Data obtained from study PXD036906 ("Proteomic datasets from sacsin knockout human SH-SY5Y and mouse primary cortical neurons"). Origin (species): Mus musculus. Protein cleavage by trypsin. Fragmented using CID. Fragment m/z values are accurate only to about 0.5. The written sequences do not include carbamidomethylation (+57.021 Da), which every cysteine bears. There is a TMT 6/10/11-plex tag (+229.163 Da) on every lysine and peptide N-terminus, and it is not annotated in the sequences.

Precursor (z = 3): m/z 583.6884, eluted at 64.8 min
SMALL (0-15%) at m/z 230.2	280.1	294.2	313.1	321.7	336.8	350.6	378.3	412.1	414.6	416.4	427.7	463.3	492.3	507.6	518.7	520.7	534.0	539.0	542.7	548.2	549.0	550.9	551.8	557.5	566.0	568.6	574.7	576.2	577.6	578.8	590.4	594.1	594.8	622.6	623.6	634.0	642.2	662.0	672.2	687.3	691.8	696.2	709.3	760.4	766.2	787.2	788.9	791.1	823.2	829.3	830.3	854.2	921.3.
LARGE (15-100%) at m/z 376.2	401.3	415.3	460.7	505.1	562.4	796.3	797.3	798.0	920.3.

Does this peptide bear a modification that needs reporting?
No, none.

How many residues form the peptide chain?
10 amino acid residues.

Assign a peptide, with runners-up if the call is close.
KLEPGGFGEK
Confidence: almost certain, 99%

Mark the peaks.
350.6: b2^2; 376.2: y1; 412.1: y6^2; 415.3: b3^2; 460.7: y7^2; 492.3: b5^2; 505.1: y2; 520.7: b6^2; 562.4: y3; 577.6: precursor-H2O^3; 687.3: b9^2; 709.3: y4; 766.2: y5; 829.3: b3; 830.3: b3 13C; 920.3: y7; 921.3: y7 13C